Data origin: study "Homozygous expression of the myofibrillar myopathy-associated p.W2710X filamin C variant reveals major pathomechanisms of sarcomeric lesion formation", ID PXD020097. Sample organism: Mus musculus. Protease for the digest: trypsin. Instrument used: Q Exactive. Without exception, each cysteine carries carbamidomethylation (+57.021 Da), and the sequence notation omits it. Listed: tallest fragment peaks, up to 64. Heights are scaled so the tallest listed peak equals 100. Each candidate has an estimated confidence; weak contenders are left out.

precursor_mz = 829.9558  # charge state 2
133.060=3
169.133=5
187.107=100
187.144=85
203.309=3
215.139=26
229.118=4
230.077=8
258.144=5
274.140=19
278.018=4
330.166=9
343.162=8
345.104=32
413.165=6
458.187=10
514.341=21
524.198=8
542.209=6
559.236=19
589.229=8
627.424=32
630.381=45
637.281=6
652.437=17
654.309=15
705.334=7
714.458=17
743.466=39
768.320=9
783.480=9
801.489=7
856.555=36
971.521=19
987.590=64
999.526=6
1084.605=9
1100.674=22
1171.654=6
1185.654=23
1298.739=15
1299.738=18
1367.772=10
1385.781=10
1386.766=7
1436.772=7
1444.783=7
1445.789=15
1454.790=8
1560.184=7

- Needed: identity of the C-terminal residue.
  V, valine.

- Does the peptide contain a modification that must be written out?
  No modification to report.

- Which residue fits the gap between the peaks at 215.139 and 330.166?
  Measured gap 115.027 versus residue mass 115.027: a match to aspartate (D).

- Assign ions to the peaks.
  630.381: y6
743.466: y7
856.555: y8
987.590: y9
1100.674: y10
215.139: b2
330.166: b3
559.236: b5
1444.783: b13
542.209: b5-NH3
654.309: b6-H2O
187.144: a2
229.118: int(LD)
230.077: int(DN)
343.162: int(LDN)
345.104: int(DND)
458.187: int(LDND)

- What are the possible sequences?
  TLDNDIMLIKLSSPV
How sure: 99%
Next best: -

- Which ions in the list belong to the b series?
  b2, b3, b5 and b13.

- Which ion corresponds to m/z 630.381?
  m/z 630.381, ion y6, the last 6 residues (KLSSPV), charge 1+.

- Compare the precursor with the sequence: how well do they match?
  With a calculated m/z of 829.9553, the error comes to +0.6 ppm.

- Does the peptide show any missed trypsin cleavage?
  1 altogether: after K10.